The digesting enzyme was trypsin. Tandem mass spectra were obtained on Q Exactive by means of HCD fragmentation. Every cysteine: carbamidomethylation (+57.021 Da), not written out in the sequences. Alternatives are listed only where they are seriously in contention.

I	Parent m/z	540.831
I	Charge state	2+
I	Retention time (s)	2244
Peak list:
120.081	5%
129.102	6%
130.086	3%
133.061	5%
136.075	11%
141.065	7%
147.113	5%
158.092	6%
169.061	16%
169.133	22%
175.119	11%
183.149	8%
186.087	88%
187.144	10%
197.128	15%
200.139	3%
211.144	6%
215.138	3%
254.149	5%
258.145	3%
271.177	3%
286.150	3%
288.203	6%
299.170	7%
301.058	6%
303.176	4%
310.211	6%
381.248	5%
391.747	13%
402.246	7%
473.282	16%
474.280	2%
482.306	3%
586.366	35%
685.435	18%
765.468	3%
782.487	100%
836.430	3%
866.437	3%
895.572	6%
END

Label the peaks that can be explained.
{"175.119": "y1 +R", "303.176": "y2 +Q", "402.246": "y3 +V", "473.282": "y4 +A", "586.366": "y5 +L", "685.435": "y6 +V", "782.487": "y7 +P", "391.747": "y7 2+", "895.572": "y8 +L", "186.087": "b2 +AN", "299.170": "b3 +L", "286.150": "y2-NH3", "765.468": "y7-NH3", "169.061": "b2-NH3", "158.092": "a2", "271.177": "a3", "169.133": "internal PV-CO", "183.149": "internal LP-CO", "197.128": "internal PV", "211.144": "internal LP", "310.211": "internal LPV", "381.248": "internal PVLA"}

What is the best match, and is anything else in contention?
1. ANLPVLAVQR [0.99]

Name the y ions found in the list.
y1, y2, y3, y4, y5, y6, y7 and y8.

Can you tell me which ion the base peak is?
The annotation at m/z 782.487 is y7, which stands for the last 7 residues (PVLAVQR), charge 1+.